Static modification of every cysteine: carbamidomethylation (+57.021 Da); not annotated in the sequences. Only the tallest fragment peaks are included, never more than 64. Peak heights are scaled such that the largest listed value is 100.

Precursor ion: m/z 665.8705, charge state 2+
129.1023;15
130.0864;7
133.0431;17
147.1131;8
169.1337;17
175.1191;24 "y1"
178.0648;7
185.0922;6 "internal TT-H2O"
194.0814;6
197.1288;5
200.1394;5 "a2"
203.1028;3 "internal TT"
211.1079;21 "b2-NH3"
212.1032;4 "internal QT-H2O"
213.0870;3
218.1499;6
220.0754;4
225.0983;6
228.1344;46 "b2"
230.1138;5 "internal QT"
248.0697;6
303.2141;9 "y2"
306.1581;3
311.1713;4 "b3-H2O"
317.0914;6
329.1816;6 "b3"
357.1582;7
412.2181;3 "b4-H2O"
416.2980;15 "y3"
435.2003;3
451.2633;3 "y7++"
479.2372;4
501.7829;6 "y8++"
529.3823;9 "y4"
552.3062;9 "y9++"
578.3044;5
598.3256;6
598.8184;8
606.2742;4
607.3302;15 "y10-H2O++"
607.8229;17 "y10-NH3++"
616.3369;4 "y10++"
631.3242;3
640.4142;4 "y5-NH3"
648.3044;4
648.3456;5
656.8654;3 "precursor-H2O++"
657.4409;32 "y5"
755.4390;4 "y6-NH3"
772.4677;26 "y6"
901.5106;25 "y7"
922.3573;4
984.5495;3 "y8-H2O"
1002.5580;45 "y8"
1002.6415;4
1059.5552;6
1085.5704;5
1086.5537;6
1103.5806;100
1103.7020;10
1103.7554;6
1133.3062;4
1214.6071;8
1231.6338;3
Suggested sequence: VQTTEDQILKR 0.99
Mods: none
Formula: C56H99N17O20
Monoisotopic mass: 1329.7252 Da
Explained intensity: 53%
Source protein: Vinculin (VCL, P18206)
Observed mass: 1329.726 Da

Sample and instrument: Source organism: Homo sapiens. Conditions of this sample: clinical group: histologically normal; time: fetal; material: liver; extract: basic reversed-phase peptide fractionation; method: basic reversed-phase fractionation, LTQ Orbitrap Elite; fraction: 16. Fragmentation used: HCD.